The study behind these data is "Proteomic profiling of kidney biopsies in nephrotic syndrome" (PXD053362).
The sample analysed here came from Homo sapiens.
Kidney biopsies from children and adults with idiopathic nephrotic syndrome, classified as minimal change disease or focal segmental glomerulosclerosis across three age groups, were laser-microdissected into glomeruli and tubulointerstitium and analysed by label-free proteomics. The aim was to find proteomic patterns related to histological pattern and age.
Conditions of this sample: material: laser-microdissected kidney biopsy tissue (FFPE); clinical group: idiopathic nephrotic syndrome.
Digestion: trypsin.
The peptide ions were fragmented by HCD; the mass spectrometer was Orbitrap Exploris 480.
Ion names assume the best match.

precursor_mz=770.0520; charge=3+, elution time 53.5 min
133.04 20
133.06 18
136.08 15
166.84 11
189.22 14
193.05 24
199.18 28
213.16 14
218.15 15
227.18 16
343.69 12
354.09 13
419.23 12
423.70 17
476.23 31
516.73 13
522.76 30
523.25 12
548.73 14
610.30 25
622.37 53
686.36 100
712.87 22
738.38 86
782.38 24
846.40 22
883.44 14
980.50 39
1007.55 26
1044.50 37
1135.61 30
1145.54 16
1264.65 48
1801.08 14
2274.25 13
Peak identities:
y4+	476.23
y6+	686.36
y6++	343.69
y7+	846.40
y7++	423.70
y9+	1044.50
y9++	522.76
b2+	227.18
b9+	1007.55
b10+	1135.61
b11+	1264.65
y6-CH4SO+	622.37
y8-CH4SO+	883.44
y9-CH4SO+	980.50
a2+	199.18
int. LV	213.16
imm C(cam)	133.04
Best match: LLVLHSQTDQEPTC[Carbamidomethyl]PLGM[Oxidation]PR, probability 65%; LLVLHSQTDQEPTC[Carbamidomethyl]PLGMP[Oxidation]R, probability 25%